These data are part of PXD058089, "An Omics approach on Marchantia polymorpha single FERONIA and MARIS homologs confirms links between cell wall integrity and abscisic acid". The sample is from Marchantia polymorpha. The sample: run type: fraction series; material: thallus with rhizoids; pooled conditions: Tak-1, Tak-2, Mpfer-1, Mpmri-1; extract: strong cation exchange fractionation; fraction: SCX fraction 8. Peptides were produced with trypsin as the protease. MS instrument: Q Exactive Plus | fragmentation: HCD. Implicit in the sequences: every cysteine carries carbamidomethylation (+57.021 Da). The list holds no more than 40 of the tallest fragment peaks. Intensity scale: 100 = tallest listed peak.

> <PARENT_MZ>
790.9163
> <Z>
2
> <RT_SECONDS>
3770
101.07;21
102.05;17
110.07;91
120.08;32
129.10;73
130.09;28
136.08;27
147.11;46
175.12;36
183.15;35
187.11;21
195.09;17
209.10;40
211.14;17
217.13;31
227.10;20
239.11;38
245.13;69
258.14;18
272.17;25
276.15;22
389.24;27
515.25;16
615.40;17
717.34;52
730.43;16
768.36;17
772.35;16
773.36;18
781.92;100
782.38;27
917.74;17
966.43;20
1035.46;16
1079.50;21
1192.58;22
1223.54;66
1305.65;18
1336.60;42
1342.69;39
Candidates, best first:
#1 HTNQLQEDILLEK [very strong]
Modified residues: none
Precursor mass error: -1.6 ppm
Explained intensity: 49%
Bond coverage: 7 of 12
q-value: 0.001
Measured neutral mass: 1579.818 Da
Ions assigned:
101.07	Q immonium
102.05	E immonium
110.07	H immonium
129.10	y1-H2O
130.09	y1-NH3
147.11	y1
239.11	b2
258.14	y2-H2O
276.15	y2
389.24	y3
615.40	y5
730.43	y6
781.92	parent-H2O 2+
966.43	b8
1079.50	b9
1192.58	b10
1305.65	b11
1342.69	y11